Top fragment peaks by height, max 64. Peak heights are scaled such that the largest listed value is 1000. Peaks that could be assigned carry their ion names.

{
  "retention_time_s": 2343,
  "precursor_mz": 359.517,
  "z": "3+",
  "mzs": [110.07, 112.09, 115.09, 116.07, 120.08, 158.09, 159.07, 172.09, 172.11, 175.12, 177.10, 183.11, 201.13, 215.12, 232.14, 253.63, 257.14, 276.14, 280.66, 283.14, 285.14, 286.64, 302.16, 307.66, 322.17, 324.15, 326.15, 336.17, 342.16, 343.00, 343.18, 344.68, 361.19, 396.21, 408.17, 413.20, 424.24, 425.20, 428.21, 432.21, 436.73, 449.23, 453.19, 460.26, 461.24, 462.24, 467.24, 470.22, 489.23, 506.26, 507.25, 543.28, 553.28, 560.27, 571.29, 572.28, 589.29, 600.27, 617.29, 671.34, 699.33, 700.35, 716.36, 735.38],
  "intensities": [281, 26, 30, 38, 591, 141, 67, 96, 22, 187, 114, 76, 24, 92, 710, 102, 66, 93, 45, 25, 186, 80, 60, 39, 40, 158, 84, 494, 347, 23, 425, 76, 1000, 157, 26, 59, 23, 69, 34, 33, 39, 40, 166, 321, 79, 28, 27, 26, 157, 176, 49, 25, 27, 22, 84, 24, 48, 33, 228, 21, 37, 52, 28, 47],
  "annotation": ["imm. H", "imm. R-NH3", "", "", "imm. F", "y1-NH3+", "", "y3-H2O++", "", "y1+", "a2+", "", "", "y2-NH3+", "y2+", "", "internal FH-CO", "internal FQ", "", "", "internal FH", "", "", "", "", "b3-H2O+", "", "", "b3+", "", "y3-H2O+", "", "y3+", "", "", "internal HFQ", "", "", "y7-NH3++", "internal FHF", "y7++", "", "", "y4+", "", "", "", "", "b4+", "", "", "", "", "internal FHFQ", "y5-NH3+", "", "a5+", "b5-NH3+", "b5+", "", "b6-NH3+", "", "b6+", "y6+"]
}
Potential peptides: {"GFHFQVEGR": "very high"}
Elemental formula: C49H69N15O13
Calculated monoisotopic mass: 1075.5199 Da
Bonds covered: 7 of 8
Residues the ladder does not order: G1-F2

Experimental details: Source species: Homo sapiens. The sample was digested using trypsin. Acquired with HCD fragmentation.